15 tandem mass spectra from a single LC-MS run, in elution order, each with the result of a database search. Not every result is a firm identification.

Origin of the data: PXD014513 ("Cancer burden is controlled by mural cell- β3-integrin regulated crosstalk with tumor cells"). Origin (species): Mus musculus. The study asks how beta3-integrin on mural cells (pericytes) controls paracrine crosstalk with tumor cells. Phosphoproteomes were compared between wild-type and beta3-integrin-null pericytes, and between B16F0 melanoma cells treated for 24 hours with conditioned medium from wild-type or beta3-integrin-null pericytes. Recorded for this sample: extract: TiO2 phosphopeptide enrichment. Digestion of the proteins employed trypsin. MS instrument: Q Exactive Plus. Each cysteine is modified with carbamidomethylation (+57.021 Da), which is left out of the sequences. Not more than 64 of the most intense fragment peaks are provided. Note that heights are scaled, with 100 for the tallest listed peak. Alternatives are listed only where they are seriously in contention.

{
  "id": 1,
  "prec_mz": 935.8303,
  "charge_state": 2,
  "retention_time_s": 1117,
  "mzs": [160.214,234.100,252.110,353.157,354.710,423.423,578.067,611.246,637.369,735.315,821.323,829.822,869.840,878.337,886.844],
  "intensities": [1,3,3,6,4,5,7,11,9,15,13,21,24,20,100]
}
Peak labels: 234.100 [b3-H2O], 252.110 [b3], 353.157 [b4], 611.246 [b6], 735.315 [y6], 829.822 [y14-H3PO4++], 886.844 [parent-H3PO4++]
Likeliest peptide: GGHTEENDS(ph)EGNQCEK (prob. 85%)
Molecular formula: C67H104N23O36PS
Protein match: Zinc finger protein 869 (Zfp869, Q9DC47)
Position in protein: 147-162
Neutral mass: 1869.646 Da

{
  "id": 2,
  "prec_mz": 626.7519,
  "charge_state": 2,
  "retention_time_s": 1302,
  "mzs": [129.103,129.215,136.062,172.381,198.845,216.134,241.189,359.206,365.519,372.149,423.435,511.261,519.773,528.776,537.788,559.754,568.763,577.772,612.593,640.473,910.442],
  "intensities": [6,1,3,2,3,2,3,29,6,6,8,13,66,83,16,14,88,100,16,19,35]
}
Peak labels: 216.134 [b2], 359.206 [y3], 577.772 [parent-H3PO4++]
Likeliest peptide: KSGS(ph)ISSS(ph)PSR (prob. 15%); or KSGSIS(ph)SS(ph)PSR (prob. 10%); or KSGS(ph)IS(ph)SSPSR (prob. 5%); or KSGSISS(ph)S(ph)PSR (prob. 5%)
The fragments leave the site open.
Neutral mass: 1251.489 Da

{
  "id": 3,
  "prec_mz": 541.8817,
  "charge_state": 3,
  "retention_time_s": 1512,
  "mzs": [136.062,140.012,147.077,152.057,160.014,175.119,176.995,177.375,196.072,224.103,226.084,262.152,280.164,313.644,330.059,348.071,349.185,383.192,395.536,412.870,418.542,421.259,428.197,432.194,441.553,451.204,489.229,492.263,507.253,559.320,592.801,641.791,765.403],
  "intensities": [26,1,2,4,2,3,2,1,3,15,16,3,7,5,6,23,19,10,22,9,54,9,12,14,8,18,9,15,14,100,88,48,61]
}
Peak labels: 147.077 [a2], 175.119 [y1], 262.152 [y2], 280.164 [y5++], 349.185 [y3], 428.197 [y11+++], 432.194 [y7++], 559.320 [y5], 592.801 [y11-H3PO4++], 641.791 [y11++], 765.403 [y7-H3PO4]
Likeliest peptide: SSS(ph)PGQHHS(ph)PLSSR (prob. 50%); or S(ph)SSPGQHHS(ph)PLSSR (prob. 30%); or SS(ph)SPGQHHS(ph)PLSSR (prob. 10%)
The fragments leave the site open.
Protein match: Zinc finger CCCH domain-containing protein 13 (Zc3h13, E9Q784)
Position in protein: 316-329
Neutral mass: 1622.623 Da

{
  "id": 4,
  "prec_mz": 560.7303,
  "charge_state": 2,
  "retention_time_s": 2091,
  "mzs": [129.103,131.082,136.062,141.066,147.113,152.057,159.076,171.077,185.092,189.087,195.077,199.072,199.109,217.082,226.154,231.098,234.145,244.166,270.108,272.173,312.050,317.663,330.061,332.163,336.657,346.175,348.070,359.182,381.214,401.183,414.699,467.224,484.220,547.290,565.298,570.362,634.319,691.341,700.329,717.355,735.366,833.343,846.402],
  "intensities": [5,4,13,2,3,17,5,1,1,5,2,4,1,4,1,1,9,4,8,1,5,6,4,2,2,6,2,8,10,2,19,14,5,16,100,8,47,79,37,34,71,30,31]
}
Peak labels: 129.103 [y1-H2O], 131.082 [a2], 141.066 [b2-H2O], 147.113 [y1], 159.076 [b2], 185.092 [PS internal], 189.087 [SE-CO internal], 199.072 [SE-H2O internal], 217.082 [SE internal], 231.098 [ET internal], 234.145 [y2], 270.108 [b3-H2O], 317.663 [y6-H3PO4++], 332.163 [PSF internal], 381.214 [y3], 547.290 [y5-H2O], 565.298 [y5], 634.319 [y6-H3PO4], 735.366 [y7-H3PO4], 833.343 [y7]
Likeliest peptide: ASETS(ph)PSFSK (prob. 99%)
Molecular formula: C44H70N11O21P
Protein match: Ataxin-2 (Atxn2, O70305)
Position in protein: 737-746
Neutral mass: 1119.446 Da

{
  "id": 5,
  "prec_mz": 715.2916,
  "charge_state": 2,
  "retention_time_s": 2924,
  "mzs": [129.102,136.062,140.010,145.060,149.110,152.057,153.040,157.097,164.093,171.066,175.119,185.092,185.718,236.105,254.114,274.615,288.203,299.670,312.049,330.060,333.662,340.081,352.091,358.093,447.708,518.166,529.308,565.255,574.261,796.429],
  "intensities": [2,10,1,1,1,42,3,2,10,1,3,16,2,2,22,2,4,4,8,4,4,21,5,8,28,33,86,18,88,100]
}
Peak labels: 145.060 [GS internal], 157.097 [a2], 175.119 [y1], 185.092 [b2], 254.114 [b3-H3PO4], 288.203 [y2], 299.670 [y6-H3PO4++], 352.091 [b3], 447.708 [y8++], 518.166 [b5-H2O], 529.308 [y5], 574.261 [y11-H3PO4++], 796.429 [y8-H3PO4]
Likeliest peptide: SPS(ph)PSPTS(ph)PGSLR (prob. 95%)
Molecular formula: C53H90N16O26P2
Protein match: Serine/threonine-protein kinase DCLK1 (Dclk1, Q9JLM8)
Position in protein: 330-342
Neutral mass: 1428.569 Da

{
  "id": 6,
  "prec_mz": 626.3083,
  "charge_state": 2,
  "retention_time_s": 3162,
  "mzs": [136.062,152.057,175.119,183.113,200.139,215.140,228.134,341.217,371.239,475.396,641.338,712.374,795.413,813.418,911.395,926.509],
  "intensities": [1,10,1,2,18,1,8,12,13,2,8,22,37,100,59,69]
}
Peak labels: 175.119 [y1], 200.139 [a2], 215.140 [LT internal], 228.134 [b2], 341.217 [b3], 371.239 [y3], 641.338 [y6-H3PO4], 712.374 [y7-H3PO4], 813.418 [y8-H3PO4], 911.395 [y8], 926.509 [y9-H3PO4]
Likeliest peptide: NLLTANSS(ph)PVR (prob. 75%); or NLLTANS(ph)SPVR (prob. 20%)
The fragments leave the site open.
Protein match: U3 small nucleolar RNA-associated protein 14 homolog B (Utp14b, Q6EJB6)
Position in protein: 547-557
Neutral mass: 1250.602 Da

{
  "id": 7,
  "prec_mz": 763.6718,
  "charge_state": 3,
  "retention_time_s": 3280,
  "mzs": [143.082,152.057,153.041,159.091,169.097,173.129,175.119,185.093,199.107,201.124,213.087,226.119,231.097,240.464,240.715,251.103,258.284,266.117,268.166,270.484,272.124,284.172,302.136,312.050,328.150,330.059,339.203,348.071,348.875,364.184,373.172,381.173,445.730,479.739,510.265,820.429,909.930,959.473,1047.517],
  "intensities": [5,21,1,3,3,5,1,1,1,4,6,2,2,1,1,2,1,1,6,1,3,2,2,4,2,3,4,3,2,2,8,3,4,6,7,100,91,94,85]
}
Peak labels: 143.082 [b2], 159.091 [W immonium], 169.097 [PA internal], 199.107 [TP internal], 213.087 [ET-H2O internal], 226.119 [PQ internal], 231.097 [ET internal], 268.166 [PAV internal], 272.124 [b3], 284.172 [y2], 302.136 [AET internal], 328.150 [ETP internal], 339.203 [PAVA internal], 373.172 [b4], 510.265 [y4], 909.930 [y17-H3PO4++], 1047.517 [y10-H3PO4]
Likeliest peptide: AAETPAVASCWSGPQVS(ph)PEHK (prob. 85%)
Molecular formula: C95H146N27O35PS
Protein match: Serine/arginine repetitive matrix protein 2 (Srrm2, Q8BTI8)
Position in protein: 1253-1273
Neutral mass: 2287.994 Da

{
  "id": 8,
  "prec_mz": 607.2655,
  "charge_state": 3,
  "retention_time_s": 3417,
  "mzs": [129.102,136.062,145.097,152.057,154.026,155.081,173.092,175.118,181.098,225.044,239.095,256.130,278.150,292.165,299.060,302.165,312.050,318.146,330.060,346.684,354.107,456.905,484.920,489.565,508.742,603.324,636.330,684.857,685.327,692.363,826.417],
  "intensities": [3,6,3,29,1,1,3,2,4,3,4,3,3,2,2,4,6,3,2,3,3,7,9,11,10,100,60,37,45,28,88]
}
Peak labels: 145.097 [a2], 155.081 [b2-H2O], 173.092 [b2], 175.118 [y1], 256.130 [b3-H3PO4], 292.165 [YK internal], 302.165 [y5++], 318.146 [PGY internal], 354.107 [b3], 489.565 [y13+++], 603.324 [y5], 636.330 [y12-H3PO4++], 684.857 [y13-H3PO4++], 685.327 [y12++], 826.417 [y8-H3PO4]
Likeliest peptide: TAT(ph)PPGYKPGS(ph)PPSFR (prob. 75%); or T(ph)ATPPGYKPGS(ph)PPSFR (prob. 15%)
The fragments leave the site open.
Protein match: Atrophin-1 (Atn1, O35126)
Position in protein: 636-651
Neutral mass: 1818.775 Da

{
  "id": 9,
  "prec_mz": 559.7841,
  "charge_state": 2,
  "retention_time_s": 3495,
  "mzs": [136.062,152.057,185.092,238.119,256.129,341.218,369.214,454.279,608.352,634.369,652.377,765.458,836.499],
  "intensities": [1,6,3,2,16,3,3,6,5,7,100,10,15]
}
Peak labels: 185.092 [b2], 238.119 [b3-H2O], 256.129 [b3], 341.218 [a4], 369.214 [b4], 454.279 [y4-H3PO4], 652.377 [y6-H3PO4], 765.458 [y7-H3PO4], 836.499 [y8-H3PO4]
Likeliest peptide: SPALPTPLS(ph)R (prob. 75%); or SPALPT(ph)PLSR (prob. 15%)
The fragments leave the site open.
Protein match: Metal transporter CNNM4 (Cnnm4, Q69ZF7)
Position in protein: 649-658
Neutral mass: 1117.554 Da

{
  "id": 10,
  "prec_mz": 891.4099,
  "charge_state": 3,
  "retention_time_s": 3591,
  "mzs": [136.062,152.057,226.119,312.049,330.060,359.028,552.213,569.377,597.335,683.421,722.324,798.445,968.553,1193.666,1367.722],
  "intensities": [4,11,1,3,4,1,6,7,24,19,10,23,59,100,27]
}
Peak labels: 226.119 [PQ internal], 552.213 [b10++], 569.377 [y5], 597.335 [y11++], 683.421 [y6], 722.324 [b7-H3PO4], 798.445 [y7], 968.553 [y9], 1193.666 [y11], 1367.722 [y13]
Likeliest peptide: TQAQHSS(ph)PGEMASSPQGLDNPALLR (prob. 55%); or T(ph)QAQHSSPGEMASSPQGLDNPALLR (prob. 20%); or TQAQHS(ph)SPGEMASSPQGLDNPALLR (prob. 15%)
The fragments leave the site open.
Protein match: Protein DDI1 homolog 2 (Ddi2, A2ADY9)
Position in protein: 115-139
Neutral mass: 2671.208 Da

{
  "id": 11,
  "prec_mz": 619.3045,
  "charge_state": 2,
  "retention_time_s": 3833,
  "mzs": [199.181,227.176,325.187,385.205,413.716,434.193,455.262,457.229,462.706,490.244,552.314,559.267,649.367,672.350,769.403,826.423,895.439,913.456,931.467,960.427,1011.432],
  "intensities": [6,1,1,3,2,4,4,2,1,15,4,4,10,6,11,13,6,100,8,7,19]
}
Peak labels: 199.181 [a2], 227.176 [b2], 385.205 [y7-H3PO4++], 413.716 [y8-H3PO4++], 434.193 [y7++], 457.229 [y9-H3PO4++], 462.706 [y8++], 490.244 [y4], 559.267 [y5-H3PO4], 672.350 [y6-H3PO4], 769.403 [y7-H3PO4], 826.423 [y8-H3PO4], 913.456 [y9-H3PO4], 1011.432 [y9]
Likeliest peptide: LISGPLS(ph)PMSR (prob. 98%)
Molecular formula: C50H89N14O18PS
Protein match: Protein PRRC2A (Prrc2a, Q7TSC1)
Position in protein: 1211-1221
Neutral mass: 1236.594 Da

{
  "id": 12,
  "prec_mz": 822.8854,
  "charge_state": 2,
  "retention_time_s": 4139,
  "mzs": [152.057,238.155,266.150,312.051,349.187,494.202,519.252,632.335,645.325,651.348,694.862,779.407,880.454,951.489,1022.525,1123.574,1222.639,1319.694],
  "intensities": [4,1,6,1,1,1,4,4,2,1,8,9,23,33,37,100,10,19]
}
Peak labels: 519.252 [y4], 632.335 [y5], 651.348 [y12-H2O++], 694.862 [y13-H3PO4++], 779.407 [y6], 880.454 [y7], 951.489 [y8], 1022.525 [y9], 1123.574 [y10], 1222.639 [y11], 1319.694 [y12]
Likeliest peptide: ASS(ph)PVTAATFITENR (prob. 95%)
Molecular formula: C67H110N19O27P
Protein match: Anillin (Anln, Q8K298)
Position in protein: 291-305
Neutral mass: 1643.756 Da

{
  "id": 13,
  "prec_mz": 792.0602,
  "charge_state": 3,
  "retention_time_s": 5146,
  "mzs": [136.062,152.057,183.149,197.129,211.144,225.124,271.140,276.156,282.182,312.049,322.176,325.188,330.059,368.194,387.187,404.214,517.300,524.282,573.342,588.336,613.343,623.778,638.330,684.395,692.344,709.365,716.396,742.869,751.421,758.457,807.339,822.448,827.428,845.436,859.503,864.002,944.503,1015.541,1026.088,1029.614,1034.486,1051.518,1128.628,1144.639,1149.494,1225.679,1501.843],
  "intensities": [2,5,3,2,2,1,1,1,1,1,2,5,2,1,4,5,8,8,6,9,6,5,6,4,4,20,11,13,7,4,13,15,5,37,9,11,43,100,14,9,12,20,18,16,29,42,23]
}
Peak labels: 183.149 [PI-CO internal], 211.144 [PI internal], 271.140 [b3], 276.156 [y2], 282.182 [PIA internal], 387.187 [y3-NH3], 404.214 [y3], 517.300 [y4], 524.282 [b6-H3PO4], 588.336 [y5], 613.343 [y11++], 638.330 [b7-H3PO4], 709.365 [b8-H3PO4], 716.396 [y6], 807.339 [b8], 822.448 [b9-H3PO4], 827.428 [y7-H2O], 845.436 [y7], 944.503 [y8], 1015.541 [y9], 1051.518 [b11-H3PO4], 1128.628 [y10], 1149.494 [b11], 1225.679 [y11]
Likeliest peptide: AAQAS(ph)LNALNDPIAVEQALQEK (prob. 99%)
Molecular formula: C98H165N28O38P
Protein match: Utrophin (Utrn, E9Q6R7)
Position in protein: 929-950
Neutral mass: 2373.159 Da

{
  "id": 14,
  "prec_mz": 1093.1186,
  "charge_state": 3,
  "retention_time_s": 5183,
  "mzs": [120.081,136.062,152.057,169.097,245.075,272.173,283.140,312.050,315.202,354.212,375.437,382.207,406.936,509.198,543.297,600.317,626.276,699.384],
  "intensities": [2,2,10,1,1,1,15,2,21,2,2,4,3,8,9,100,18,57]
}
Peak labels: 120.081 [F immonium], 169.097 [PA internal], 245.075 [b2], 283.140 [PGQ internal], 315.202 [y3], 382.207 [PGQV internal], 509.198 [b5-H2O], 543.297 [y5], 600.317 [y6], 626.276 [b6], 699.384 [y7]
Likeliest peptide: EDPGQVSSFFNSEEAES(ph)GEDEDIVGPMPAK (prob. 20%); or EDPGQVSS(ph)FFNSEEAESGEDEDIVGPMPAK (prob. 15%); or EDPGQVSSFFNS(ph)EEAESGEDEDIVGPMPAK (prob. 15%); or EDPGQVS(ph)SFFNSEEAESGEDEDIVGPMPAK (prob. 10%)
The fragments leave the site open.
Neutral mass: 3276.334 Da

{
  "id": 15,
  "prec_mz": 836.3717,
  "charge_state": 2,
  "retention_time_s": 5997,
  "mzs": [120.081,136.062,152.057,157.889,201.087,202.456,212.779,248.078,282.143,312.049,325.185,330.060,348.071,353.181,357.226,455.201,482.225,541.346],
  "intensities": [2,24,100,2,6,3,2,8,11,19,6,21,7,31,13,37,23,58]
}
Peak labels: 201.087 [AE internal], 282.143 [b3], 325.185 [a4], 353.181 [b4], 357.226 [y3-H3PO4], 455.201 [y3], 482.225 [b5], 541.346 [y5-H3PO4]
Likeliest peptide: (pyro)-QGLAETSS(ph)PVAIS(ph)LR (prob. 55%); or (pyro)-QGLAETS(ph)SPVAIS(ph)LR (prob. 20%); or (pyro)-QGLAET(ph)SSPVAIS(ph)LR (prob. 15%)
The fragments leave the site open.
Protein match: Pericentriolar material 1 protein (Pcm1, Q9R0L6)
Position in protein: 852-866
Neutral mass: 1670.729 Da